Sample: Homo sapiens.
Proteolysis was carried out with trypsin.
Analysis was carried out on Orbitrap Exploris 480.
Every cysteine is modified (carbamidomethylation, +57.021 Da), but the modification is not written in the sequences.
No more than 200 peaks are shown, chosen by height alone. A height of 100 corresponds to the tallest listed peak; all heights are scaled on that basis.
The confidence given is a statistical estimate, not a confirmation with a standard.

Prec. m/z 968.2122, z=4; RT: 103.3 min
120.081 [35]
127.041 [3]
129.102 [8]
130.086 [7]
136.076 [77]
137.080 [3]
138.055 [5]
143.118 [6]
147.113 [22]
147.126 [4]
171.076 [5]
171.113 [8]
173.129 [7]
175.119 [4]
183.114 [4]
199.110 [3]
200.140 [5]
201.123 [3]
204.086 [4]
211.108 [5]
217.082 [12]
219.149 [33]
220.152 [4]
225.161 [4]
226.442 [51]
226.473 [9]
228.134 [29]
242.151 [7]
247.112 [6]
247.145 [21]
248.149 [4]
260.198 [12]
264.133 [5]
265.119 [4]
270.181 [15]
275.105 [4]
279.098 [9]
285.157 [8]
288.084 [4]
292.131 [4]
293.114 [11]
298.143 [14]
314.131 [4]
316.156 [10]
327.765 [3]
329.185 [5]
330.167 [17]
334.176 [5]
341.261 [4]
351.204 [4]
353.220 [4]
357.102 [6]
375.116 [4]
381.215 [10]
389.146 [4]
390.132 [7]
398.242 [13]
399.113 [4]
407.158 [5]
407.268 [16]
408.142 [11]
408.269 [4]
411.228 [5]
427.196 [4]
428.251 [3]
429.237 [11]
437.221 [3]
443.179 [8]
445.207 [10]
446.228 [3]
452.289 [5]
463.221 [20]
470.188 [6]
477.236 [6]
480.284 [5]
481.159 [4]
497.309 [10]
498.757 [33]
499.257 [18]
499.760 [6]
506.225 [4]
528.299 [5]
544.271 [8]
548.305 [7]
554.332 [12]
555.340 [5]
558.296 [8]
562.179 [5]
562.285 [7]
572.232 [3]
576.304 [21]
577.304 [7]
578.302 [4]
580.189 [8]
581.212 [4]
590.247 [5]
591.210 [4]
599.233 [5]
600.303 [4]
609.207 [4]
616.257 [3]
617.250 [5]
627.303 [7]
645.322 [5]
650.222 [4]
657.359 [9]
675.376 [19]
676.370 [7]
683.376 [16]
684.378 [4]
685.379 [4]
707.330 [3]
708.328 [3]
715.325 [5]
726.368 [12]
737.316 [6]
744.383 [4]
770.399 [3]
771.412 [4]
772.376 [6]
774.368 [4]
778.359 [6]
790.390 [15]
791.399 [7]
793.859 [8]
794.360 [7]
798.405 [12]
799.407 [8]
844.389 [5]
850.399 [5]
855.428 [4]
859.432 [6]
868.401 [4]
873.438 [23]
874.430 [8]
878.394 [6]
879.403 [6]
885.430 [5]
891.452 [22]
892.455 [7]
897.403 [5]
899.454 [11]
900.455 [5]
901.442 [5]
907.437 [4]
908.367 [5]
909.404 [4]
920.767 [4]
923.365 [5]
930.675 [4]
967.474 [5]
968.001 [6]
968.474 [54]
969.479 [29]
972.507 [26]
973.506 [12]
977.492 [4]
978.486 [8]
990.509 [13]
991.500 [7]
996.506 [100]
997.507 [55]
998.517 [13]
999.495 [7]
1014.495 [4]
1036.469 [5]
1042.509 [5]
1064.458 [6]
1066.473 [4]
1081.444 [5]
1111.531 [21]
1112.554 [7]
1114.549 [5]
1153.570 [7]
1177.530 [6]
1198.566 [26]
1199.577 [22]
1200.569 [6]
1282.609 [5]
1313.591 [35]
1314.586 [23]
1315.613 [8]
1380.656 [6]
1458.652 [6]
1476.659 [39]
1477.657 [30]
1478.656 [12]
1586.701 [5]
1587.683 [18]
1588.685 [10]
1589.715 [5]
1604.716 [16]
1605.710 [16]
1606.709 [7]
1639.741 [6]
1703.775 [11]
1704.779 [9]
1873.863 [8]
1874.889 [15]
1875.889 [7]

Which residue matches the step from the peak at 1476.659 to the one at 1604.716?
The spacing of 128.057 matches glutamine (Q), whose residue mass is 128.059.

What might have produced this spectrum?
FVSEIVDTVYEDGDSIQVGLVQYN(+0.98)SDPTDEFFLK, 99%

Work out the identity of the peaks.
147.113,y1
260.198,y2
407.268,y3
554.332,y4
683.376,y5
798.405,y6
899.454,y7
996.506,y8
498.757,y8^2+
1111.531,y9
1198.566,y10
1313.591,y11
1476.659,y12
1604.716,y13
1703.775,y14
247.145,b2
334.176,b3
463.221,b4
576.304,b5
675.376,b6
790.390,b7
891.452,b8
990.509,b9
1153.570,b10
1282.609,b11
129.102,y1-18
130.086,y1-17
978.486,y8-18
1458.652,y12-18
1586.701,y13-18
1587.683,y13-17
793.859,y13-18^2+
1042.509,y18-17^2+
1589.715,y28-17^2+
445.207,b4-18
558.296,b5-18
657.359,b6-18
873.438,b8-18
972.507,b9-18
219.149,a2
548.305,a5
143.118,int GL-28
171.113,int GL
173.129,int TV-28
183.114,int TV-18
199.110,int PT
200.140,int QV-28
201.123,int TV
217.082,int SE
228.134,int QV
242.151,int IQ
264.133,int QY-28
265.119,int YE-28
270.181,int VGL
275.105,int YE-18
279.098,int YN(+0.98)
285.157,int QVG
288.084,int DGD
292.131,int QY
293.114,int YE
329.185,int SIQ
330.167,int SEI
375.116,int DGDS
390.132,int YED-18
398.242,int IQVG
407.158,int QYN(+0.98)
408.142,int YED
428.251,int SIQV
429.237,int VSEI
443.179,int PTDE
481.159,int YN(+0.98)SD
506.225,int VQYN(+0.98)
590.247,int PTDEF
737.316,int PTDEFF
120.081,immonium F
136.076,immonium Y
137.080,immonium Y M+1
220.152,a2 M+1
248.149,b2 M+1
408.269,y3 M+1
499.257,y8^2+ M+1
499.760,y8^2+ M+2
555.340,y4 M+1
577.304,b5 M+1
684.378,y5 M+1
791.399,b7 M+1
794.360,y13-18^2+ M+1
799.407,y6 M+1
892.455,b8 M+1
900.455,y7 M+1
973.506,b9-18 M+1
997.507,y8 M+1
998.517,y8 M+2
1199.577,y10 M+1
1314.586,y11 M+1
1477.657,y12 M+1
1478.656,y12 M+2
1588.685,y13-17 M+1
1605.710,y13 M+1
1606.709,y13 M+2
1704.779,y14 M+1

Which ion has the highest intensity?
m/z 996.506 is labelled y8, which refers to the last 8 residues (PTDEFFLK), charge 1+.

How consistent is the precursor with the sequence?
Using the theoretical m/z of 968.2096, one obtains an error of +2.6 ppm.

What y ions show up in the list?
y1, y2, y3, y4, y5, y6, y7, y8, y9, y10, y11, y12, y13 and y14.

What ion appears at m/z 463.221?
m/z 463.221 is assigned as b4, that is, the first 4 residues (FVSE), charge 1+.